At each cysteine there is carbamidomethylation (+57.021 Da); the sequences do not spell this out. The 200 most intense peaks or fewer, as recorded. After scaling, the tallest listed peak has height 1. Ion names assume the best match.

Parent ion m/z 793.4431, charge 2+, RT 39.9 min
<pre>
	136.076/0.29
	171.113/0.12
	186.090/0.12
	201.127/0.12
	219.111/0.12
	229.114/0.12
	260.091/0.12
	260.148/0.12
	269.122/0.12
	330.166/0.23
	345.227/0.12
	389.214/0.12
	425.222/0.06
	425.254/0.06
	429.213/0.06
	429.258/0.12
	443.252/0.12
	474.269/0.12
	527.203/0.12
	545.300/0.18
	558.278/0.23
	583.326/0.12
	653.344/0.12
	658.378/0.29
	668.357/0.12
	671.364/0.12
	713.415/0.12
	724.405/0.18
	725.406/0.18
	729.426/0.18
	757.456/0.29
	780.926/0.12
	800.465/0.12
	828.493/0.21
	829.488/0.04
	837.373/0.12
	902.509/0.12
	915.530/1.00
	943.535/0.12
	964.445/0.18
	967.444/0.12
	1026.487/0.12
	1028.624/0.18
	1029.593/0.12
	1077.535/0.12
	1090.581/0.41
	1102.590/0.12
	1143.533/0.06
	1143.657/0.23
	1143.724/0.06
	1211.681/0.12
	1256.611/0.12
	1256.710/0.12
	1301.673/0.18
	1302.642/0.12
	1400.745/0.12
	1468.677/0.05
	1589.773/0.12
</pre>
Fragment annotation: internal AV = 171.113, a2 = 201.127, b2 = 229.114, b3 = 330.166, y3 = 345.227, b4 = 443.252, y4 = 474.269, y5 = 545.300, b5 = 558.278, b6-H2O = 653.344, y6 = 658.378, b6 = 671.364, y7 = 757.456, y8 = 828.493, y9 = 915.530, y10 = 1028.624, y11 = 1143.657, y12 = 1256.710
Sequence: LDTIDISAVIAEAVR
Estimated probability: 0.99
Other possibilities: none close
Modified residues: none | Chemical formula: C69H120N18O24 | Theoretical neutral mass: 1584.8723 Da | Precursor mass error: -0.4 ppm | Intensity explained: 44% | Bonds covered: 11 of 14 | Precursor neutral mass: 1584.872 Da | Stretches of unproven order: L1-D2, A13-R15

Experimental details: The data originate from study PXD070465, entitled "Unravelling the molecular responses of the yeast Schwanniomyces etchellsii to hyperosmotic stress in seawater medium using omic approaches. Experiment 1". Sample details: organism: Schwanniomyces etchellsii; strain: CECT 11406; material: yeast cells. Digestion was done with trypsin. The peptides were measured on TripleTOF 6600+.